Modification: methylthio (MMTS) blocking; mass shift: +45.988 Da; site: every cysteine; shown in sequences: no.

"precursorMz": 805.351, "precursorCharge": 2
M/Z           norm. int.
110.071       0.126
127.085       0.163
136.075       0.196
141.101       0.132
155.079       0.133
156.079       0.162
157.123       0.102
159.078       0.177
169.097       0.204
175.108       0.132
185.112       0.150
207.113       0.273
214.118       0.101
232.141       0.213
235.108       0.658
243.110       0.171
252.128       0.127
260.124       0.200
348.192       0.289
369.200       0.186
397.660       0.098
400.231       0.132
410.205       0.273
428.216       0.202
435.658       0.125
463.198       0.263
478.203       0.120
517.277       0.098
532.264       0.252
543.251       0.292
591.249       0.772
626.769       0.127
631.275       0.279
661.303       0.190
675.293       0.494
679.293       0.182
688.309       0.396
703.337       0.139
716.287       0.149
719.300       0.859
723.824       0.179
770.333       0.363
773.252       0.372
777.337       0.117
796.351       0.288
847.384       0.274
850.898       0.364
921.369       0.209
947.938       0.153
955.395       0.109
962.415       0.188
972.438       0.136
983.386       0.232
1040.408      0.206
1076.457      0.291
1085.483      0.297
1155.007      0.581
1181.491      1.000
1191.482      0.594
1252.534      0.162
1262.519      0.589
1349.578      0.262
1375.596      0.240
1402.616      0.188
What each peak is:
232.141 y2
369.200 y3
532.264 y4
661.303 y5
847.384 y6
962.415 y7
1076.457 y8
1191.482 y9
1262.519 y10
1375.596 y11
688.309 y11 2+
723.824 y12 2+
235.108 b2
348.192 b3
679.293 y11-H2O 2+
631.275 b6-NH3
207.113 a2
796.351 precursor-H2O 2+
110.071 immonium H
136.075 immonium Y
Top hit: YALADNDWEYHGR - probable, 90%
Mods: none
Cleavages seen: 11 of 12
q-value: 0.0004
Protein match: Sushi domain-containing protein (HPBE_LOCUS4419, A0A183FDQ8)
Protein positions: 19-31
Observed mass: 1608.687 Da
Residues the ladder does not order: G12-R13

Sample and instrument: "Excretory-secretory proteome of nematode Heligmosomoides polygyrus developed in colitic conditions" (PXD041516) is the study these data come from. Source species: Heligmosomoides polygyrus bakeri. L4 larvae collected 6 days post infection, cultured in vitro by sex; excretory-secretory proteins trypsin digested; LC-MS/MS on LTQ Orbitrap Elite (HCD); Mascot search against NCBInr Nematoda. The protease here was trypsin. Mass spectrometer used: LTQ Orbitrap Elite.